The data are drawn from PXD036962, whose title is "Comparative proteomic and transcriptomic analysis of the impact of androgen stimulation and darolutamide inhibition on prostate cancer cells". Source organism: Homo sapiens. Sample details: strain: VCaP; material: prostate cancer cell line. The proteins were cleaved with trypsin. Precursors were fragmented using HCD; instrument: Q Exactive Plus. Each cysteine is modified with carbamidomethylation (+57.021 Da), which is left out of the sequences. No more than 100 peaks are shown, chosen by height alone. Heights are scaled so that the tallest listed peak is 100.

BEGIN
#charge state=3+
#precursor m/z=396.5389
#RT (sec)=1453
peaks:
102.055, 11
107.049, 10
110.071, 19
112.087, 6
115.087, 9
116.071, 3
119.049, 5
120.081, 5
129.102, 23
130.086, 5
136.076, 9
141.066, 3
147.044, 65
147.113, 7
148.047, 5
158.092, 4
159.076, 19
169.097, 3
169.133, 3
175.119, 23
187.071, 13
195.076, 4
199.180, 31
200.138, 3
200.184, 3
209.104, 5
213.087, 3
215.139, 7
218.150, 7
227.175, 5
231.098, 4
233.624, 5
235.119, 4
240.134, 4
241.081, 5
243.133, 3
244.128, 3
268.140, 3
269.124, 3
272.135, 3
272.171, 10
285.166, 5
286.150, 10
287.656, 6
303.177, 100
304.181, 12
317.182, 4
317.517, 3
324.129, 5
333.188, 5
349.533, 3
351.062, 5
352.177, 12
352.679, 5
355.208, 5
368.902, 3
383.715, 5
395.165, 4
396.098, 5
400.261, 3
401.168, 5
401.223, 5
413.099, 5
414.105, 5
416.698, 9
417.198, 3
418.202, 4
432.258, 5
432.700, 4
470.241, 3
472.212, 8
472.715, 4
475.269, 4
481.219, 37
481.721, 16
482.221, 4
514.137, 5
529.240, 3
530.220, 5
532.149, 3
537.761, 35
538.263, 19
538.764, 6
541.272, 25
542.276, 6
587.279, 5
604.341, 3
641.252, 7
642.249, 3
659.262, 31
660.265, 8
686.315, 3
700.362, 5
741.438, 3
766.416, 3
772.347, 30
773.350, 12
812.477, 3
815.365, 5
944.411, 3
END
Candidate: LLEEERDQR, 99%
Mods: none | Molecular formula: C48H82N16O19 | Monoisotopic mass: 1186.5942 Da | Precursor error: +0.6 ppm | Share of listed intensity explained: 43% | Bond coverage: 8 of 8 | Protein: Golgin subfamily B member 1 (GOLGB1, Q14789) | Position in protein: 3156-3164 | Organism: Homo sapiens | Measured neutral mass: 1186.595 Da | Order taken from the database: none
Labelled peaks:
* 175.119 = y1
* 303.177 = y2
* 418.202 = y3
* 287.656 = y4(2+)
* 352.177 = y5(2+)
* 416.698 = y6(2+)
* 481.219 = y7(2+)
* 537.761 = y8(2+)
* 227.175 = b2
* 158.092 = y1-NH3
* 285.166 = y2-H2O
* 286.150 = y2-NH3
* 686.315 = y5-NH3
* 815.365 = y6-NH3
* 944.411 = y7-NH3
* 472.212 = y7-H2O(2+)
* 199.180 = a2
* 530.220 = internal EERD
* 102.055 = imm E
* 112.087 = imm R-NH3
* 200.184 = a2+i
* 304.181 = y2+i
* 352.679 = y5(2+)+i
* 417.198 = y6(2+)+i
* 472.715 = y7-H2O(2+)+i
* 481.721 = y7(2+)+i
* 482.221 = y7(2+)+2i
* 538.263 = y8(2+)+i
* 538.764 = y8(2+)+2i